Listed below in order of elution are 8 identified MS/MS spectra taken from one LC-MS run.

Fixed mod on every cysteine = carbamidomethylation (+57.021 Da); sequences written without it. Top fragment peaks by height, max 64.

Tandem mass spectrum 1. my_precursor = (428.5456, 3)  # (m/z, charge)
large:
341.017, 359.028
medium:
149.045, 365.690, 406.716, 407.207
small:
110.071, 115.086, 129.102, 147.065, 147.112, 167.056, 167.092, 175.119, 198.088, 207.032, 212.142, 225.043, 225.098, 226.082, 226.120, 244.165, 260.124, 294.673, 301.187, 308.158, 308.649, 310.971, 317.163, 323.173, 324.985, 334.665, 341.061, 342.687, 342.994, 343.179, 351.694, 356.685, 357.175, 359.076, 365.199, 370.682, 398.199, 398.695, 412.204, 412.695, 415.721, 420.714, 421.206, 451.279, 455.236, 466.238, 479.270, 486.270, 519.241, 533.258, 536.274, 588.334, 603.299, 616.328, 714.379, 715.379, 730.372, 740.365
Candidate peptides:
- SNQLTHHYQR, probable, 90%
Modified residues: none | Source protein: Transmembrane protein 45B (TMEM45B, Q3T130) | Position in protein: 36-45 | Residues the ladder does not order: S1-L4, Y8-Q9
What each peak is:
175.12  y1
466.24  y3
603.30  y4
370.68  y5 2+
421.21  y6 2+
412.20  y6-H2O 2+
412.70  y6-NH3 2+
110.07  imm. H

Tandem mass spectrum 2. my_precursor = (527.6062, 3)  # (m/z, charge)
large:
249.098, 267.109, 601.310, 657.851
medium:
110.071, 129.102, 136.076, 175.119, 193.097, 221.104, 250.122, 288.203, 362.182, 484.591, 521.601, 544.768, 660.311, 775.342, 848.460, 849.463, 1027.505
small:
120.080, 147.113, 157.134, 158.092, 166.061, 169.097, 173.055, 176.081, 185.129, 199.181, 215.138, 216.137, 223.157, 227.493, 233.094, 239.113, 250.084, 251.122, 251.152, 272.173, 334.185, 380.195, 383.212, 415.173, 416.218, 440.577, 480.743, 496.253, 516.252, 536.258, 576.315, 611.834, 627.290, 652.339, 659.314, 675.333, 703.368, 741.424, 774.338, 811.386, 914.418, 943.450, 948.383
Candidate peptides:
- EHLLQEREEELR, secure, 99%
Modified residues: none | Source protein: Trichohyalin (TCHH, A0A3Q1LZM5) | Position in protein: 870-881 | Residues the ladder does not order: none
What each peak is:
175.12  y1
288.20  y2
675.33  y5
416.22  y6 2+
480.74  y7 2+
544.77  y8 2+
601.31  y9 2+
657.85  y10 2+
484.59  y11 3+
267.11  b2
380.20  b3
158.09  y1-NH3
943.45  y7-NH3
536.26  y8-NH3 2+
249.10  b2-H2O
362.18  b3-H2O
239.11  a2
521.60  precursor-H2O 3+
223.16  int HL-CO
251.15  int HL
110.07  imm. H

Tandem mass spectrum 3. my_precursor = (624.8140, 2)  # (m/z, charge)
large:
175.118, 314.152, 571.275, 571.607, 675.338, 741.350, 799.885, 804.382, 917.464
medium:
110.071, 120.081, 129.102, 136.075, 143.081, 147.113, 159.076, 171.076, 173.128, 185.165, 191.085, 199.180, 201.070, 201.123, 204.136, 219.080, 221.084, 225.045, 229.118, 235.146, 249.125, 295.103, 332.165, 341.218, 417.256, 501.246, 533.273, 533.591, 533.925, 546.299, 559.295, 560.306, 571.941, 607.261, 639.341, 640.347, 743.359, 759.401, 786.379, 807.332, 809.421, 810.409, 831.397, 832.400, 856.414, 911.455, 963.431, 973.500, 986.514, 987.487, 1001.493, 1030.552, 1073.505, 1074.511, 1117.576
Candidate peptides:
- MSLIEEEGGKR, secure, 99%
Modified residues: none | Source protein: Glycogen phosphorylase, liver form (PYGL, Q0VCM4) | Position in protein: 429-439 | Residues the ladder does not order: G8-K10
What each peak is:
175.12  y1
417.26  y4
546.30  y5
675.34  y6
804.38  y7
917.46  y8
1030.55  y9
1117.58  y10
559.30  y10 2+
219.08  b2
332.17  b3
1074.51  b10
786.38  y7-H2O
201.07  b2-H2O
314.15  b3-H2O
191.09  a2

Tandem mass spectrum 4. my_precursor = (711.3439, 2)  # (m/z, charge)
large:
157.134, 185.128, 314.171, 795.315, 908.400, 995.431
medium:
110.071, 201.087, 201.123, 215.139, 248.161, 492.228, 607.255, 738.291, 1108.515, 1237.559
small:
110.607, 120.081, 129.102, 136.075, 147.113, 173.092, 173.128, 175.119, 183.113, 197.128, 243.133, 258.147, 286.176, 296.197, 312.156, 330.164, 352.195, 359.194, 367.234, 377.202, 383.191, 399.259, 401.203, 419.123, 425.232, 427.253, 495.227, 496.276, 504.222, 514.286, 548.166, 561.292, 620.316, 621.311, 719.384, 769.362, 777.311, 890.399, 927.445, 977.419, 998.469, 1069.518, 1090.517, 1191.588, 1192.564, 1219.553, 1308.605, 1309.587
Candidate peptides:
- LAEISLGMDDETK, secure, 99%
Modified residues: none | Source protein: Desmoglein 3 (DSG3, E1BM91) | Position in protein: 843-855 | Residues the ladder does not order: none
What each peak is:
147.11  y1
248.16  y2
377.20  y3
492.23  y4
607.26  y5
738.29  y6
795.32  y7
908.40  y8
995.43  y9
1108.52  y10
1237.56  y11
1308.61  y12
185.13  b2
314.17  b3
427.25  b4
514.29  b5
129.10  y1-H2O
359.19  y3-H2O
777.31  y7-H2O
977.42  y9-H2O
1219.55  y11-H2O
496.28  b5-H2O
157.13  a2
286.18  a3
399.26  a4
173.09  int AE-CO
173.13  int IS-CO
183.11  int IS-H2O
201.09  int AE
201.12  int IS
215.14  int EI-CO
243.13  int EI
258.15  int SLG
312.16  int EIS-H2O
330.16  int EIS
401.20  int AEIS
419.12  int GMDD

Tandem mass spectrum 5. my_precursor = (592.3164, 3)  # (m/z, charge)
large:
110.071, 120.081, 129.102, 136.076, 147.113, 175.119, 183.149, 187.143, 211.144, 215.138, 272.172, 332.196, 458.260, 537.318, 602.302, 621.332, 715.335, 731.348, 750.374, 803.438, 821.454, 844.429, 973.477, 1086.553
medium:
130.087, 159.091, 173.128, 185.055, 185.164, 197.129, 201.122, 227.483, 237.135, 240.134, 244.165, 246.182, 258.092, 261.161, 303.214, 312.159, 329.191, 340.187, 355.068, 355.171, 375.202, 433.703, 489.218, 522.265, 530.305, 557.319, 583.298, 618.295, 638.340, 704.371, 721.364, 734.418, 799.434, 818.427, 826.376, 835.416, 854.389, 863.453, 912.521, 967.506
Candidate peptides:
- EKEITDLKNELDSLK, probable, 90%
Modified residues: none | Source protein: Kinectin 1 (KTN1, A0AAA9SFW6) | Position in protein: 1005-1019 | Residues the ladder does not order: E1-I4, T5-D6, L7-K8, E10-L14
What each peak is:
147.11  y1
704.37  y6
818.43  y7
530.31  y9 2+
638.34  y11 2+
129.10  y1-H2O
130.09  y1-NH3
557.32  y5-H2O
240.13  b2-H2O
583.30  b5-H2O
Another precursor seems to contribute: PLELELCPGR/2 at m/z 592.31, with y1 175.12, b2 211.14, y3 329.19, b3 340.19, y5 602.30, y6 731.35, y7 844.43, y8 973.48, y9 1086.55

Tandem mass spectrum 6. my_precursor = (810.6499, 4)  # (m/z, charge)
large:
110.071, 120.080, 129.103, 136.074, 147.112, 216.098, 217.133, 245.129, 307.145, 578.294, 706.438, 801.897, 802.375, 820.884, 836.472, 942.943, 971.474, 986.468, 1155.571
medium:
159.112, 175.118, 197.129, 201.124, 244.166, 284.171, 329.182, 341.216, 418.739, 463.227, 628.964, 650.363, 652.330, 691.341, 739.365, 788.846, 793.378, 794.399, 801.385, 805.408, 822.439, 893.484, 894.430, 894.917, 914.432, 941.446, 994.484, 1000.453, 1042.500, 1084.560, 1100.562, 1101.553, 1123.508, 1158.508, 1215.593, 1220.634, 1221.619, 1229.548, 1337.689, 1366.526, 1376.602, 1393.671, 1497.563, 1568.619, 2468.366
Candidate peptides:
- LTAQHVATAFDLSPFTSACHLGGCTGALAHK, probable, 90%
Modified residues: only the fixed ones | Residues the ladder does not order: L1-V6, A7-T8, F10-D11, T16-C19, G22-A29
What each peak is:
147.11  y1
284.17  y2
971.47  y10
1084.56  y11
1221.62  y12
820.88  y16 2+
894.43  y17 2+
942.94  y18 2+
628.96  y18 3+
986.47  y19 2+
650.36  b6
822.44  b8
893.48  b9
1155.57  b11
578.29  b11 2+
129.10  y1-H2O
197.13  b2-H2O
805.41  b8-NH3
1337.69  b13-H2O
110.07  imm. H
120.08  imm. F

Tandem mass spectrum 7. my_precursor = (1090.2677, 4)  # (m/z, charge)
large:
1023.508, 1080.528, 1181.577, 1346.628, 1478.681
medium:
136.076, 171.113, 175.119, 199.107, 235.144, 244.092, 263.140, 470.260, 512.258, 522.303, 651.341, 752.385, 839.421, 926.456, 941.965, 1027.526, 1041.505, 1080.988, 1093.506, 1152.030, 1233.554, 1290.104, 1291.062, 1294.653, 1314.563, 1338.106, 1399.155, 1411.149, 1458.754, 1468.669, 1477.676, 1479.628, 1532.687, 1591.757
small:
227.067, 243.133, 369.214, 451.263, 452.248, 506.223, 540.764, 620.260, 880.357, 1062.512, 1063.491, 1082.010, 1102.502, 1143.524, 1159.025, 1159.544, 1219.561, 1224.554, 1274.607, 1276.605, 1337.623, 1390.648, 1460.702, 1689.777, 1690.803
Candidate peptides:
- VYQDMDQPLSHYLVSSSHNTYLLEDQLTGPSSTEAYIR, secure, 99%
Modified residues: none | Source protein: 1-phosphatidylinositol 4,5-bisphosphate phosphodiesterase delta-1 (PLCD1, P10895) | Position in protein: 294-331 | Residues the ladder does not order: V1-Y2, Q3-D4, M5-Q7, P8-H11, Y12-V14, S15-T20, Y36-I37
What each peak is:
175.12  y1
451.26  y3
522.30  y4
651.34  y5
752.39  y6
839.42  y7
926.46  y8
1023.51  y9
512.26  y9 2+
1080.53  y10
540.76  y10 2+
1181.58  y11
1294.65  y12
263.14  b2
506.22  b4
880.36  b7
1314.56  b11
1689.78  b14
1152.03  b20 2+
1233.55  b21 2+
1290.10  b22 2+
1346.63  b23 2+
1411.15  b24 2+
1468.67  b25 2+
1532.69  b26 2+
1093.51  b28 3+
1062.51  y10-H2O
1063.49  y10-NH3
1143.52  b20-NH3 2+
1224.55  b21-H2O 2+
1337.62  b23-H2O 2+
1338.11  b23-NH3 2+
235.14  a2
243.13  int LE
244.09  int QD
369.21  int LTGP
136.08  imm. Y

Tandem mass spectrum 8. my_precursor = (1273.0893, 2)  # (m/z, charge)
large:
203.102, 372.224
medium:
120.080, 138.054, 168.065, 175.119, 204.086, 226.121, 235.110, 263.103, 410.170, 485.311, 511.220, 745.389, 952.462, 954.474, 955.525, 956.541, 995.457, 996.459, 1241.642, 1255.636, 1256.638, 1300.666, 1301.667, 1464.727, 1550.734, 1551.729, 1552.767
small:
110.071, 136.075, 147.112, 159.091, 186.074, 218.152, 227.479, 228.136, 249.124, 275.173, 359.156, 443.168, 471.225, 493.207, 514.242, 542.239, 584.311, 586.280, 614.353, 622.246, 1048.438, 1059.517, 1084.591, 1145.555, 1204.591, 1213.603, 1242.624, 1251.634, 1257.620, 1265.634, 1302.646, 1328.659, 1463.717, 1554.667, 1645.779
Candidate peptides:
- DFFTEQNLSYSEEPIMEIPGAK, secure, 99%
Modified residues: none | Source protein: Thiopurine S-methyltransferase (TPMT, Q17QQ2) | Position in protein: 98-119 | Residues the ladder does not order: D1-F2, E5-L8, P14-I15
What each peak is:
147.11  y1
218.15  y2
275.17  y3
372.22  y4
485.31  y5
614.35  y6
745.39  y7
955.53  y9
1084.59  y10
1213.60  y11
1300.67  y12
1463.72  y13
1550.73  y14
263.10  b2
410.17  b3
511.22  b4
995.46  b8
1059.52  y19-H2O 2+
493.21  b4-H2O
622.25  b5-H2O
235.11  a2
226.12  int PGA
228.14  int NL
249.12  int FT
359.16  int TEQ
471.23  int EPIM
584.31  int PIMEI
120.08  imm. F
136.08  imm. Y
996.46  b8 isotope
1301.67  y12 isotope
1464.73  y13 isotope
1551.73  y14 isotope

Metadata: The biological source of the sample is Bos taurus. Sample conditions: strain: Holstein; material: rumen epithelium. Proteolysis: trypsin. Instrument used: Q Exactive HF. Fragmentation used: HCD.